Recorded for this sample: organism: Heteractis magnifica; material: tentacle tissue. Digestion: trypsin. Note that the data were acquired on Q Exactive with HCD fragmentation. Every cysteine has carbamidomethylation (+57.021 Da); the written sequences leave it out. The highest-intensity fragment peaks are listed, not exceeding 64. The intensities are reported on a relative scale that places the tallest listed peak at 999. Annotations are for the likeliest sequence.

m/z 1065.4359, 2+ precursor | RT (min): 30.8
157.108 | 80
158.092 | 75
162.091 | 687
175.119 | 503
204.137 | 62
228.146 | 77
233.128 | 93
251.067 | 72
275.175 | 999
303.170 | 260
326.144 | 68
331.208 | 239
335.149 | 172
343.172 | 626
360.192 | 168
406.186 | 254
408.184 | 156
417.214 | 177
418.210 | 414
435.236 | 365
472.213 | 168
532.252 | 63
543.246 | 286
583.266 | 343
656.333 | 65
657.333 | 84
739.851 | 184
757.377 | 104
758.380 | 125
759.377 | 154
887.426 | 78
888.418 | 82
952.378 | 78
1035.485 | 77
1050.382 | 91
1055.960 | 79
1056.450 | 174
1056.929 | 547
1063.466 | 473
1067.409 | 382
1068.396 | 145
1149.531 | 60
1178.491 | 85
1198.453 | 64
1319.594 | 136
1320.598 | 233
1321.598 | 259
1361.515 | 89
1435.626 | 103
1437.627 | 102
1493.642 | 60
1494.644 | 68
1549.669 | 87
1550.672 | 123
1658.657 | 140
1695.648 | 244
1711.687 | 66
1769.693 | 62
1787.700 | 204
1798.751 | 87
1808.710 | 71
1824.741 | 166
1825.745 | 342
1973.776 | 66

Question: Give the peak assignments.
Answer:
157.11,y1-18
158.09,y1-17
175.12,y1
228.15,b2
326.14,b3-17
343.17,b3
418.21,y3-17
435.24,y3
472.21,b4
532.25,y4-17
952.38,b8
1050.38,b9-17
1056.93,precursor-17^2+
1063.47,y8
1067.41,b9
1178.49,y9
1198.45,b10
1361.52,b11
1658.66,y13
1695.65,b14
1769.69,y14-18
1787.70,y14
1973.78,y16

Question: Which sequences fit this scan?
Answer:
1. RADQ[+0.9840]GMYEDMYYGNPYR | near certain, 99%

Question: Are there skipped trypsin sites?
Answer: 1: after R1.

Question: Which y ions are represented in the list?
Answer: y1, y3, y8, y9, y13, y14 and y16.

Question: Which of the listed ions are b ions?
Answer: b2, b3, b4, b8, b9, b10, b11 and b14.

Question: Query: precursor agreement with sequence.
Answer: The theoretical m/z is 1065.4382, which gives an error of -2.2 ppm.